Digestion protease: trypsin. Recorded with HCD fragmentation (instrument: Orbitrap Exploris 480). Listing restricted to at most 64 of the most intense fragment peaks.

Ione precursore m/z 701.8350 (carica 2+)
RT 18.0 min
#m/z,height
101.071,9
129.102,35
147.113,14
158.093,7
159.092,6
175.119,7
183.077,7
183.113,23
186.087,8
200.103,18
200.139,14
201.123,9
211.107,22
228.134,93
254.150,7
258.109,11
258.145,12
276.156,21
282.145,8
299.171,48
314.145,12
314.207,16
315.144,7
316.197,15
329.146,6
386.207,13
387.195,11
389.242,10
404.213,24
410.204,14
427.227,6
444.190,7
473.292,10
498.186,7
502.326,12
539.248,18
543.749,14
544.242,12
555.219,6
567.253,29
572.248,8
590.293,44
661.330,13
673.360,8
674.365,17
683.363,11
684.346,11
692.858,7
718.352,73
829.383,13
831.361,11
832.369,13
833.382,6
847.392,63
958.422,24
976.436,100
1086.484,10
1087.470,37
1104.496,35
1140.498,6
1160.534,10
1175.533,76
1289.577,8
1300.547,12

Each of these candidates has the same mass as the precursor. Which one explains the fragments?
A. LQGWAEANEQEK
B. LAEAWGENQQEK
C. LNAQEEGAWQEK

C (LNAQEEGAWQEK).

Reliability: secure
Marked peaks:
| m/z | ion |
|---|---|
| 976.436 | y8 |
| 228.134 | b2 |
| 1175.533 | y10 |
| 718.352 | y6 |
| 847.392 | y7 |
| 299.171 | b3 |
| 590.293 | y4 |
| 1087.470 | y9-NH3 |
| 129.102 | y1-H2O |
| 1104.496 | y9 |
| 958.422 | y8-H2O |
| 404.213 | y3 |
| 211.107 | b2-NH3 |
| 276.156 | y2 |
| 539.248 | b5-NH3 |
| 200.103 | AQ internal |
| 147.113 | y1 |
| 410.204 | b4-NH3 |
| 543.749 | y9-H2O^2+ |
| 200.139 | a2 |
| 386.207 | y3-H2O |
| 661.330 | y5 |
| 829.383 | y7-H2O |
| 544.242 | y9-NH3^2+ |
| 258.145 | y2-H2O |
| 314.145 | NAQ internal |
| 258.109 | QE internal |
| 1086.484 | y9-H2O |
| 101.071 | imm. Q |
| 1289.577 | y11 |
| 186.087 | NA internal |
| 282.145 | b3-NH3 |
| 315.144 | WQ internal |
| 158.093 | NA-CO internal |
| 444.190 | WQE internal |
| 427.227 | b4 |
| 159.092 | imm. W |
| 329.146 | AQE internal |